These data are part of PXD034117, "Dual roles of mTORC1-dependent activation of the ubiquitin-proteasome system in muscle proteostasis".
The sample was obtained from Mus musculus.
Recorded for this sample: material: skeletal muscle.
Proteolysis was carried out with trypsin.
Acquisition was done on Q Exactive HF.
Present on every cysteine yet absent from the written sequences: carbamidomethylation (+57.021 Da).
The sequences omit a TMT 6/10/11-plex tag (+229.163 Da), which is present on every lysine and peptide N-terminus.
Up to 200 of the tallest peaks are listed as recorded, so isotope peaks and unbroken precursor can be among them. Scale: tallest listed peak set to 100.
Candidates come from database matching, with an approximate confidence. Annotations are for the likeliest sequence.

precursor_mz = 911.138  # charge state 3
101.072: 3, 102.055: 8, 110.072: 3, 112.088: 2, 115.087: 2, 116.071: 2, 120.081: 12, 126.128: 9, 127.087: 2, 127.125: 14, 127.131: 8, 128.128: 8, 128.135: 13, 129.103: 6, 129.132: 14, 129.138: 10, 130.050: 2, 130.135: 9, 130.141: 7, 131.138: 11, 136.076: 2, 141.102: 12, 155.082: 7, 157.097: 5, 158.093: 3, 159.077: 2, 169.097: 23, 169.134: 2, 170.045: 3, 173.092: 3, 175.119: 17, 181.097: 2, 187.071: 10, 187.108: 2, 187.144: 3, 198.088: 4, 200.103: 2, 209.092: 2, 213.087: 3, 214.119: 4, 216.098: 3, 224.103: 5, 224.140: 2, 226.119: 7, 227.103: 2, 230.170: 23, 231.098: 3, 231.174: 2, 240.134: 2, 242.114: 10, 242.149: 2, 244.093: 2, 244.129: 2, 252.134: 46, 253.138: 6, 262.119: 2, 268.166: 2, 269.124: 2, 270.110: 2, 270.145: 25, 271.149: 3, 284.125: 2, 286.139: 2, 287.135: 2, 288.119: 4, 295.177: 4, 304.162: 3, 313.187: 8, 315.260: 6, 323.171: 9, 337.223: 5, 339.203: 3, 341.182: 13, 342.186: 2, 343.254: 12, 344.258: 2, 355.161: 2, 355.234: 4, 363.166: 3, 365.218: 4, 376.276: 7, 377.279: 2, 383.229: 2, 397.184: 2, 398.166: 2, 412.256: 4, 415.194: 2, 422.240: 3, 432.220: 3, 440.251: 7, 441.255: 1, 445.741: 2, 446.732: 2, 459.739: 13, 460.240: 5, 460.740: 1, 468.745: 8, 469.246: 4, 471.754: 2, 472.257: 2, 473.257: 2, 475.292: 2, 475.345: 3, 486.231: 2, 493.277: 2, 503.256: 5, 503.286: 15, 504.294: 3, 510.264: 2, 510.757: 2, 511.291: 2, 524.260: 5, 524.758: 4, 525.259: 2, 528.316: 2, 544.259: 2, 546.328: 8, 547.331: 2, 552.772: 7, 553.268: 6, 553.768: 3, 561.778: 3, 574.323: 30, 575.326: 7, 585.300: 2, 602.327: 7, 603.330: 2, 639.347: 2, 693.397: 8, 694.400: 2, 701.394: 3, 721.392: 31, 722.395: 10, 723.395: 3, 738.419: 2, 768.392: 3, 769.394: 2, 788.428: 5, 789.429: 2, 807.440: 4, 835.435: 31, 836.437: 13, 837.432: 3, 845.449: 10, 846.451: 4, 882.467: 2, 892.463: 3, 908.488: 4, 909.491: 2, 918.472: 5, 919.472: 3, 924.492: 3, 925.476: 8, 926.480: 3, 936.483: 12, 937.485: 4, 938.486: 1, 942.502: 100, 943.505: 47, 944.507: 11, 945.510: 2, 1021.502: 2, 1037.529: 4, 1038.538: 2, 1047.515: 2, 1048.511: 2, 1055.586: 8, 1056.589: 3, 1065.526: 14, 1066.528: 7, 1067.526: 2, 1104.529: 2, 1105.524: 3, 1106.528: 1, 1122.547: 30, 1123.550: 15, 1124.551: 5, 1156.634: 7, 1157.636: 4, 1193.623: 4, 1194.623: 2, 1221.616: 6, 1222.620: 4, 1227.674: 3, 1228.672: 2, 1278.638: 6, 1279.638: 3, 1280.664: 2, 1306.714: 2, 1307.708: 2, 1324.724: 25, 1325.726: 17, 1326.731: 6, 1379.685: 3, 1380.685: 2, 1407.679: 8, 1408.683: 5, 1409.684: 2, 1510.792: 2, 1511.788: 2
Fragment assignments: 175.12: y1; 304.16: y2; 432.22: y3; 503.26: y4; 252.13: y4^2; 602.33: y5; 701.39: y6; 788.43: y7; 845.45: y8; 942.50: y9; 471.75: y9^2; 1055.59: y10; 1156.63: y11; 1227.67: y12; 1324.72: y13; 1510.79: y15; 343.25: b1; 503.29: b2; 574.32: b3; 721.39: b4; 835.44: b5; 936.48: b6; 1065.53: b7; 1122.55: b8; 1221.62: b9; 1278.64: b10; 1407.68: b11; 158.09: y1-17; 287.14: y2-17; 415.19: y3-17; 486.23: y4-17; 585.30: y5-17; 924.49: y9-18; 925.48: y9-17; 1306.71: y13-18; 1307.71: y13-17; 918.47: b6-18; 1047.52: b7-18; 1104.53: b8-18; 1105.52: b8-17; 315.26: a1; 475.29: a2; 546.33: a3; 693.40: a4; 807.44: a5; 908.49: a6; 1037.53: a7; 1193.62: a9; 1379.69: a11; 127.09: int. PG-28; 129.10: int. GV-28; 141.10: int. PA-28; 155.08: int. PG; 157.10: int. GV; 159.08: int. EG-28; 169.10: int. PA; 173.09: int. AT; 187.07: int. EG; 187.11: int. SV; 198.09: int. NT-18; 200.10: int. AQ; 209.09: int. EP-18; 213.09: int. TE-18; 214.12: int. GVG; 216.10: int. NT; 224.10: int. PGS-18; 226.12: int. GSV-18; 227.10: int. EP; 231.10: int. TE; 242.11: int. PGS; 244.13: int. GSV; 262.12: int. FN; 268.17: int. IPG; 270.11: int. TEG-18; 270.15: int. PAT; 284.13: int. GEP; 286.14: int. EGV; 288.12: int. TEG; 341.18: int. PGSV; 355.16: int. GEPA; 363.17: int. FNT; 383.23: int. PATI; 440.25: int. PGSVV; 511.29: int. PGSVVA; 101.07: Imm-Q; 102.06: Imm-E; 112.09: Imm-R-17; 120.08: Imm-F; 230.17: intact tag; 126.13: reporter ion; 127.13: reporter ion; 127.13: reporter ion; 128.13: reporter ion; 128.14: reporter ion; 129.13: reporter ion; 129.14: reporter ion; 130.14: reporter ion; 130.14: reporter ion; 131.14: reporter ion; 231.17: intact tag iso1; 271.15: int. PAT iso1; 342.19: int. PGSV iso1; 344.26: b1 iso1; 441.26: int. PGSVV iso1; 472.26: y9^2 iso1; 504.29: b2 iso1; 547.33: a3 iso1; 575.33: b3 iso1; 603.33: y5 iso1; 694.40: a4 iso1; 722.40: b4 iso1; 723.40: b4 iso2; 789.43: y7 iso1; 836.44: b5 iso1; 846.45: y8 iso1; 909.49: a6 iso1; 919.47: b6-18 iso1; 926.48: y9-17 iso1; 937.49: b6 iso1; 938.49: b6 iso2; 943.51: y9 iso1; 944.51: y9 iso2; 945.51: y9 iso3; 1038.54: a7 iso1; 1048.51: b7-18 iso1; 1056.59: y10 iso1; 1066.53: b7 iso1; 1067.53: b7 iso2; 1106.53: b8-17 iso1; 1123.55: b8 iso1; 1124.55: b8 iso2; 1157.64: y11 iso1; 1194.62: a9 iso1; 1222.62: b9 iso1; 1228.67: y12 iso1; 1279.64: b10 iso1; 1325.73: y13 iso1; 1326.73: y13 iso2; 1380.69: a11 iso1; 1408.68: b11 iso1; 1409.68: b11 iso2; 1511.79: y15 iso1
Suggested sequence: ICAFNTEGVGEPATIPGSVVAQER, 0.99
Modified residues: only the fixed ones | Backbone bonds with an ion: 23 of 23 | From protein: Titin (Ttn, A2ASS6) | Location: 26867-26890